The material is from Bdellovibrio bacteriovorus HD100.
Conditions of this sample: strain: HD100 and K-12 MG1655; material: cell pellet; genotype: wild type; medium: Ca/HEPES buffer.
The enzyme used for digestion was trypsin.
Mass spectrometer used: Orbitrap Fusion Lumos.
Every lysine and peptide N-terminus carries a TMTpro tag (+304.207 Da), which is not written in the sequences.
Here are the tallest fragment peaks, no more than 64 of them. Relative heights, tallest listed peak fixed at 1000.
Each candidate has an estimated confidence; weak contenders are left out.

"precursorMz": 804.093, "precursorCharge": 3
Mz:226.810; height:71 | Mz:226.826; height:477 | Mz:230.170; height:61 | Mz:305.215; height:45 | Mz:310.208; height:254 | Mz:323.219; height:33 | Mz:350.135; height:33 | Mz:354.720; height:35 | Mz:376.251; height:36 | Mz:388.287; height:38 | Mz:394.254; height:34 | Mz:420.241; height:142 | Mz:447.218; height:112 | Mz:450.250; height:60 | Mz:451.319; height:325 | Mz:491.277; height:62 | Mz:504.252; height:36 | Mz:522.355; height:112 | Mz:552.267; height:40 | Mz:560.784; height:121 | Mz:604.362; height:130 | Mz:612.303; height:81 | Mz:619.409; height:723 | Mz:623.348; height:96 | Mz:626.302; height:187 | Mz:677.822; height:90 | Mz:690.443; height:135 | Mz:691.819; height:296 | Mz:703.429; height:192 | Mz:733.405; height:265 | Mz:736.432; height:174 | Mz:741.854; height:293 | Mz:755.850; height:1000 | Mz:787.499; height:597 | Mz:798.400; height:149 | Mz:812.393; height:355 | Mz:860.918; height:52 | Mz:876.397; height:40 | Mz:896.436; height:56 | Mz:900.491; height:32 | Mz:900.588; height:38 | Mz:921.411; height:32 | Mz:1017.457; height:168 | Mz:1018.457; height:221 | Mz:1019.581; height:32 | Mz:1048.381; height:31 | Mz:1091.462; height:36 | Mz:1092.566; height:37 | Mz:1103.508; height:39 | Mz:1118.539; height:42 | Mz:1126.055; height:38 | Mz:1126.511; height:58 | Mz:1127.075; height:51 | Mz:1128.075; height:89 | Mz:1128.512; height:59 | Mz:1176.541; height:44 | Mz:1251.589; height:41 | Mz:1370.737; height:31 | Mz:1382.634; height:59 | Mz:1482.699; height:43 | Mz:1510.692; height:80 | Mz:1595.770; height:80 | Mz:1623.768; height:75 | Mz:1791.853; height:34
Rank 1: DSRDDVQMMQLPAPAK
Reliability: very high, 99%
Elemental formula: C90[13C]14H174N24[15N]4O32S2
Backbone bonds with an ion: 11 of 15
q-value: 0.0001
From protein: Uncharacterized protein (Bd0772, Q6MPS2)
Protein positions: 118-133
Protein's organism: Bdellovibrio bacteriovorus
Peak identities:
ion	m/z
b10++	755.850
y3	619.409
y5	787.499
b11++	812.393
y1	451.319
b9++	691.819
y3++	310.208
b8++	626.302
b1	420.241
y4	690.443
b7++	560.784
b5++	447.218
y2	522.355
b10	1510.692
b11	1623.768
b9	1382.634
b13++	896.436
b12++	860.918
intact tag	305.215
a10	1482.699
b8	1251.589
b5-NH3	876.397
b7-NH3++	552.267
y6	900.588
y5++	394.254
b13	1791.853